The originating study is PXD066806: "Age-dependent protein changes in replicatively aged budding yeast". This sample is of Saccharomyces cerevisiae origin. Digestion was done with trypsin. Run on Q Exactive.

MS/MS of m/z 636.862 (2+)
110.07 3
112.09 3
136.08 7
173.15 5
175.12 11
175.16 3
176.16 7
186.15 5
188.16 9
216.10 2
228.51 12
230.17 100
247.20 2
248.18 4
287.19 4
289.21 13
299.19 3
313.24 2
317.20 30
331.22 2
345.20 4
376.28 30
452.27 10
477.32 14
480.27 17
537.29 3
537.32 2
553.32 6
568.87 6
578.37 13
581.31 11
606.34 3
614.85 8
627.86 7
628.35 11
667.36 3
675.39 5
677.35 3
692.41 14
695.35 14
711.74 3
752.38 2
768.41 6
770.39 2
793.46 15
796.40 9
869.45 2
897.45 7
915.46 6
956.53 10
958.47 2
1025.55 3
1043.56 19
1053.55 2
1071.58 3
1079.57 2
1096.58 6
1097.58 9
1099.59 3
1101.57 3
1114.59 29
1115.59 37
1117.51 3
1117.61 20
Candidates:
#1 (+229.16)-SYTNTTK(+229.16), probability 0.99
Mods: a TMT 6/10/11-plex tag on the N-terminus and a TMT 6/10/11-plex tag on K7
Chemical formula: C50[13C]8H95N11[15N]2O18
Share of listed intensity explained: 58%
Residues whose order the peaks leave open: none
Peak assignments:
110.07 3 none
112.09 3 none
136.08 7 imm Y
173.15 5 none
175.12 11 none
175.16 3 none
176.16 7 none
186.15 5 none
188.16 9 none
216.10 2 none
228.51 12 none
230.17 100 intact tag
247.20 2 none
248.18 4 none
287.19 4 none
289.21 13 a1+
299.19 3 none
313.24 2 none
317.20 30 b1+
331.22 2 none
345.20 4 none
376.28 30 y1+
452.27 10 a2+
477.32 14 y2+
480.27 17 b2+
537.29 3 none
537.32 2 none
553.32 6 a3+
568.87 6 none
578.37 13 y3+
581.31 11 b3+
606.34 3 none
614.85 8 none
627.86 7 parent-H2O++
628.35 11 parent-NH3++
667.36 3 a4+
675.39 5 y4-NH3+
677.35 3 b4-H2O+
692.41 14 y4+
695.35 14 b4+
711.74 3 none
752.38 2 none
768.41 6 a5+
770.39 2 none
793.46 15 y5+
796.40 9 b5+
869.45 2 none
897.45 7 b6+
915.46 6 none
956.53 10 y6+
958.47 2 none
1025.55 3 none
1043.56 19 none
1053.55 2 none
1071.58 3 none
1079.57 2 none
1096.58 6 none
1097.58 9 none
1099.59 3 none
1101.57 3 none
1114.59 29 none
1115.59 37 none
1117.51 3 none
1117.61 20 none